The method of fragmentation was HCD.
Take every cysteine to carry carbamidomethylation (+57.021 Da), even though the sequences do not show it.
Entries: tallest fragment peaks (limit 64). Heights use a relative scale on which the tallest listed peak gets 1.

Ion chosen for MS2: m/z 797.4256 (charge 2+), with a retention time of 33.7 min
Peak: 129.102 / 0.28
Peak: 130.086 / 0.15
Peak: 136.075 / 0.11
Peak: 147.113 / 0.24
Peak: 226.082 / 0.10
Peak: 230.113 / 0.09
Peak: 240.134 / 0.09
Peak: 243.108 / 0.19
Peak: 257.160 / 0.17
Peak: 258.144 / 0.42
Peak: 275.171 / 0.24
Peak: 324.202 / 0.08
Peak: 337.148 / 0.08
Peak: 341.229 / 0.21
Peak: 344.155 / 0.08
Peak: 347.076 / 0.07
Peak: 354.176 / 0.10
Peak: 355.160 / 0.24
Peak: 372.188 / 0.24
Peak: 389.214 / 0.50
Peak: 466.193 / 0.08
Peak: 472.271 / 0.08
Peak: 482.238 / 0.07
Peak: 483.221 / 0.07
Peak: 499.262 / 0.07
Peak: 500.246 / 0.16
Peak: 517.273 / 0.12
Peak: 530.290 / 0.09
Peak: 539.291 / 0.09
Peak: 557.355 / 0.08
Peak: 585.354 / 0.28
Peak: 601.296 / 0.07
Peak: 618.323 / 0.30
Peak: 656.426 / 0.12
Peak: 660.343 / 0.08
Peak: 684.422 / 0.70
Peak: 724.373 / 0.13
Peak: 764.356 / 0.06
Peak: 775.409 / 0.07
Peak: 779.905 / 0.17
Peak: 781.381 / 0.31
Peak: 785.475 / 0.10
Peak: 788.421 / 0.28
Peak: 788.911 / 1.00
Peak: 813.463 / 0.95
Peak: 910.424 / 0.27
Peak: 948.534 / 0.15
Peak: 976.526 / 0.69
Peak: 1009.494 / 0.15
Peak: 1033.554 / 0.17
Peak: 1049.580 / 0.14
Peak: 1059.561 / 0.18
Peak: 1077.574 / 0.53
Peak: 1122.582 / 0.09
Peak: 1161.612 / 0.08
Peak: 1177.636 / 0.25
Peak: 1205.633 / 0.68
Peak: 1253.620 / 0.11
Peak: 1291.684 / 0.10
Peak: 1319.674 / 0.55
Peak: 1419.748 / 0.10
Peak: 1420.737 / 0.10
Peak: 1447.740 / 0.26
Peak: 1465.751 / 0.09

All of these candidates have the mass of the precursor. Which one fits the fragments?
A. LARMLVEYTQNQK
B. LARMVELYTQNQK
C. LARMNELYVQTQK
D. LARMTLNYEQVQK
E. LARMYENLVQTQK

The answer is A, LARMLVEYTQNQK. b and y ions matched: 23 for A, 19 for B, 10 for C, 10 for D and 10 for E.

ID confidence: 99%
Peaks accounted for:
mz,ion
129.102,y_1-H2O+
130.086,y_1-NH3+
136.075,immonium Y
147.113,y_1+
230.113,int TQ
243.108,int QN
257.160,y_2-H2O+
258.144,y_2-NH3+
275.171,y_2+
324.202,b_3-NH3+
341.229,b_3+
344.155,int TQN
372.188,y_3-NH3+
389.214,y_3+
472.271,b_4+
499.262,y_4-H2O+
500.246,y_4-NH3+
517.273,y_4+
530.290,b_9-H2O++
539.291,b_9++
557.355,a_5+
585.354,b_5+
601.296,y_5-NH3+
618.323,y_5+
656.426,a_6+
660.343,b_11++
684.422,b_6+
724.373,b_12++
764.356,y_6-NH3+
781.381,y_6+
785.475,a_7+
788.421,precursor-H2O++
788.911,precursor-NH3++
813.463,b_7+
910.424,y_7+
948.534,a_8+
976.526,b_8+
1009.494,y_8+
1049.580,a_9+
1059.561,b_9-H2O+
1077.574,b_9+
1122.582,y_9+
1177.636,a_10+
1205.633,b_10+
1253.620,y_10+
1291.684,a_11+
1319.674,b_11+
1419.748,a_12+
1447.740,b_12+